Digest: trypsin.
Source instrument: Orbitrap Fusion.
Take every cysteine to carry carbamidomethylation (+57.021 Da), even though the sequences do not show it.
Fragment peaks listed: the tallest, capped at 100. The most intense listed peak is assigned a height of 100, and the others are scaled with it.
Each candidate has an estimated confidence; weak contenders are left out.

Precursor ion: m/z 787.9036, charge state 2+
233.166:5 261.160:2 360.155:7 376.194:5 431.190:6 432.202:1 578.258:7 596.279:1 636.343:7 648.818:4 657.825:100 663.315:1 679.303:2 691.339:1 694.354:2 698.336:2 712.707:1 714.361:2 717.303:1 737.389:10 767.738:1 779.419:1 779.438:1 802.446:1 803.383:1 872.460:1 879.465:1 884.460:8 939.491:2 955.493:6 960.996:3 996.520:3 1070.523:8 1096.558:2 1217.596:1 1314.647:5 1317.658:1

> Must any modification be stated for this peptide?
No, there is none to report.

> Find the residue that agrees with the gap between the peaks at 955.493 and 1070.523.
The distance between the peaks is 115.030, which fits the residue mass of aspartate (D), 115.027.

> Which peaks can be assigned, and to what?
376.194 (y4+), 636.343 (y6+ +FL), 737.389 (y7+ +T), 884.460 (y8+ +F), 955.493 (y9+ +A), 1070.523 (y10+ +D), 1217.596 (y11+ +F), 1314.647 (y12+ +P), 657.825 (y12++), 714.361 (y13++ +I), 261.160 (b2+ +FI), 691.339 (b6+), 648.818 (y12-H2O++), 233.166 (a2+), 360.155 (int. PFD), 431.190 (int. PFDA), 578.258 (int. PFDAF), 679.303 (int. PFDAFT)

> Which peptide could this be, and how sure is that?
FIPFDAFTFLGGSR, 0.99

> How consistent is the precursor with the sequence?
The calculated value is m/z 787.9037, and the resulting error is -0.2 ppm.